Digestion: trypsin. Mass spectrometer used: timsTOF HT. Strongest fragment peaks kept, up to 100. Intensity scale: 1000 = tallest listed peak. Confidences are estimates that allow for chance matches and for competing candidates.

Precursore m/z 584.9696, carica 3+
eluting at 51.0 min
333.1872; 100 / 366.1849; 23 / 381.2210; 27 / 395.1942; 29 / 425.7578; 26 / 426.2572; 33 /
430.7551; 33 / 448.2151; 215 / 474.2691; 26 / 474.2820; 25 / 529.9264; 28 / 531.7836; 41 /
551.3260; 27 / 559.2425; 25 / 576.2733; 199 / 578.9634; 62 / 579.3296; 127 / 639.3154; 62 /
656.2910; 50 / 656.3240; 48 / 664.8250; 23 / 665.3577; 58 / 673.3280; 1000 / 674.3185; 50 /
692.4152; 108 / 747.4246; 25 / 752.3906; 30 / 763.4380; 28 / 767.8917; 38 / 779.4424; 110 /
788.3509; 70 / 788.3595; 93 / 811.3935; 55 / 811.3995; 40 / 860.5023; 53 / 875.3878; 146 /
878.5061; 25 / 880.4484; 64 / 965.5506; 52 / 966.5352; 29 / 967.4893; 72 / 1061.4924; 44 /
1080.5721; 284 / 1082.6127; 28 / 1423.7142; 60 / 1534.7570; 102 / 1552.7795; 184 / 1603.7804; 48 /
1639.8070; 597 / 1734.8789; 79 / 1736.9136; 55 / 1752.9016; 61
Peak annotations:
* 333.1872 = y_3
* 381.2210 = b_7-H2O++
* 430.7551 = b_8-H2O++
* 448.2151 = y_4
* 474.2691 = b_9-H2O++
* 531.7836 = b_10-H2O++
* 559.2425 = y_5-NH3
* 576.2733 = y_5
* 578.9634 = prec-H2O+++
* 579.3296 = b_5
* 656.2910 = y_6-NH3
* 656.3240 = y_12++
* 673.3280 = y_6
* 692.4152 = b_6
* 767.8917 = y_14-H2O++
* 779.4424 = b_7
* 788.3509 = y_7
* 811.3995 = y_15-H2O++
* 860.5023 = b_8-H2O
* 875.3878 = y_8
* 878.5061 = b_8
* 965.5506 = b_9
* 1061.4924 = y_10
* 1080.5721 = b_10
* 1534.7570 = y_14-H2O
* 1552.7795 = y_14
* 1639.8070 = y_15
* 1752.9016 = prec
Likeliest peptide: ISQIHLSVSDPQDGTR
Est. probability: 99%
PTMs: none
Formula: C73H121N23O27
Monoisotopic mass: 1751.8802 Da
Precursor error: +3.8 ppm
Matched intensity: 79%
Cleavages seen: 12 of 15
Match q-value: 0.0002